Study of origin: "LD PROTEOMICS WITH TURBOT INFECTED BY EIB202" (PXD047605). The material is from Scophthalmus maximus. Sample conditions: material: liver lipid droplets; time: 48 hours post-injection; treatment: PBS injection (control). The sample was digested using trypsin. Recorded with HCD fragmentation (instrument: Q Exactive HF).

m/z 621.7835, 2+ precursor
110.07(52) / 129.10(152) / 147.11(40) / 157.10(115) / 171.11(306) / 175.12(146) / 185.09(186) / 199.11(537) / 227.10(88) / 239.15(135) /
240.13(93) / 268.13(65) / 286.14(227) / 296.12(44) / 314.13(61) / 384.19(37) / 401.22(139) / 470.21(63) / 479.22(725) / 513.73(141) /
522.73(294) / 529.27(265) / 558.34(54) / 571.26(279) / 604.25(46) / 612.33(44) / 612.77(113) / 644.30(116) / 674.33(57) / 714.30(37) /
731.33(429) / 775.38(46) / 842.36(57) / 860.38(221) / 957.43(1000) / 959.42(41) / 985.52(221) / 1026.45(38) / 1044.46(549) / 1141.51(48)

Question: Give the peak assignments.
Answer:
y1 +R 175.12
y3 +PE 401.22
y5 +GA 529.27
y6 +D 644.30
y7 +S 731.33
y8 +E 860.38
y9 +P 957.43
y9++ 479.22
y10 +S 1044.46
y10++ 522.73
y11 +P 1141.51
y11++ 571.26
b2 +TP 199.11
b3 +S 286.14
y3-NH3 384.19
y9-H2O++ 470.21
y10-H2O 1026.45
y10-H2O++ 513.73
b3-H2O 268.13
a2 171.11
int PS-CO 157.10
int PS 185.09
int PE 227.10
int SPE-H2O 296.12
int SPE 314.13

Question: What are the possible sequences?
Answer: TPSPESDGAPER
Certainty: almost certain

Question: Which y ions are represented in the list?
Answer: y1, y3, y5, y6, y7, y8, y9, y10 and y11.

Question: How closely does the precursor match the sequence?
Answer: Calc. m/z 621.7835, error 0.0 ppm.

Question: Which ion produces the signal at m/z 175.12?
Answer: The peak at m/z 175.12 is the ion y1, which here means the last residue (R), charge 1+.